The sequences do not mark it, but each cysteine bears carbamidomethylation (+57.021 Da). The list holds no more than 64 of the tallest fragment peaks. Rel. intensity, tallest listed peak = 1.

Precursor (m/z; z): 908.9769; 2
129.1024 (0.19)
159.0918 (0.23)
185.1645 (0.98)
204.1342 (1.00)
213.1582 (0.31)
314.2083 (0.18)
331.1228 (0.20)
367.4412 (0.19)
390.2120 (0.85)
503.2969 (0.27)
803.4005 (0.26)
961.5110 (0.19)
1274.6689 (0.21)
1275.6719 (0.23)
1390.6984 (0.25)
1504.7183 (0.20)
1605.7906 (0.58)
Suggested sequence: VITNDGGSIDKVDIWGK
Reliability: 90%
Modified residues: none | Calculated mass: 1815.9367 Da | Explained intensity: 74% | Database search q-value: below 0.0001 | Protein: 30S ribosomal protein S6 (rpsF, A0ACD4B662) | Precursor neutral mass: 1815.939 Da | Order not fixed by the main ion series: V1-I2, N4-D5, G6-D13, G16-K17
Fragment annotation:
129.1024 (0.19) <y1-18>
159.0918 (0.23) <W immonium>
185.1645 (0.98) <a2>
204.1342 (1.00) <y2>
213.1582 (0.31) <b2>
314.2083 (0.18) <b3>
331.1228 (0.20) <int. TND>
367.4412 (0.19) <?>
390.2120 (0.85) <y3>
503.2969 (0.27) <y4>
803.4005 (0.26) <?>
961.5110 (0.19) <?>
1274.6689 (0.21) <y12>
1275.6719 (0.23) <y12 M+1>
1390.6984 (0.25) <?>
1504.7183 (0.20) <?>
1605.7906 (0.58) <?>

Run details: Sample origin: Microbacterium sp. Experimental condition: strain: Viu2A. Peptides were produced with trypsin as the protease. MS used: Q Exactive HF.